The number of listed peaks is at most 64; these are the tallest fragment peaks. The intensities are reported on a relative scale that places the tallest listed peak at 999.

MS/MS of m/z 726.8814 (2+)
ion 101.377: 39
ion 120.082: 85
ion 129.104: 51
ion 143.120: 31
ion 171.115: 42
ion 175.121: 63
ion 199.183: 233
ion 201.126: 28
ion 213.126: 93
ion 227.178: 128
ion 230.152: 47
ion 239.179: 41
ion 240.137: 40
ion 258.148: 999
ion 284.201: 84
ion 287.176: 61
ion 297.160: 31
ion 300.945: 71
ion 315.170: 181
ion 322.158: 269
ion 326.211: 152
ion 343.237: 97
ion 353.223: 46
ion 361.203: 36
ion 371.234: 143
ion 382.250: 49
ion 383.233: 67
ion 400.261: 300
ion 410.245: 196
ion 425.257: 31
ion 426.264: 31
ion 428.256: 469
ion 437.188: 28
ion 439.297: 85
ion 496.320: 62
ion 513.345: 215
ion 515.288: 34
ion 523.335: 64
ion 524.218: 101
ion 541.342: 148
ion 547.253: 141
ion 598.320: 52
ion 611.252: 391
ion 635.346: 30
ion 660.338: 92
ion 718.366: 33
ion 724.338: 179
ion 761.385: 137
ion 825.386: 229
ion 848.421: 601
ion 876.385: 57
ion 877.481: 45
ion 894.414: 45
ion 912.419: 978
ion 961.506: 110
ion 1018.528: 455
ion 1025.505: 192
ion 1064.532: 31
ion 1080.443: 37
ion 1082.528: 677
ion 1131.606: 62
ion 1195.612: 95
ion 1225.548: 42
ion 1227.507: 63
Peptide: SGLLGLSTISSDM[Oxidation]R, 0.50; alternatively SGLLGISTISSDM[Oxidation]R, 0.50
Measured neutral mass: 1451.748 Da
Fragment annotation for the first candidate:
143.120,GL-CO internal
171.115,GL internal
175.121,y1
199.183,LL-CO internal
201.126,LS internal
227.178,LL internal
230.152,a3
240.137,b3-H2O
258.148,b3
284.201,GLL internal
322.158,y2
343.237,a4
353.223,b4-H2O
371.234,b4
400.261,a5
410.245,b5-H2O
428.256,b5
437.188,y3
513.345,a6
523.335,b6-H2O
524.218,y4
541.342,b6
547.253,y5-CH4SO
611.252,y5
660.338,y6-CH4SO
718.366,precursor-NH3++
724.338,y6
761.385,y7-CH4SO
825.386,y7
848.421,y8-CH4SO
894.414,y8-H2O
912.419,y8
961.506,y9-CH4SO
1018.528,y10-CH4SO
1025.505,y9
1082.528,y10
1131.606,b12
1195.612,y11

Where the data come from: The sample: material: bacterial cells; medium: meat simulation medium; time: exponential growth phase. The digest was prepared with trypsin. Precursors were fragmented using HCD; instrument: Q Exactive HF-X.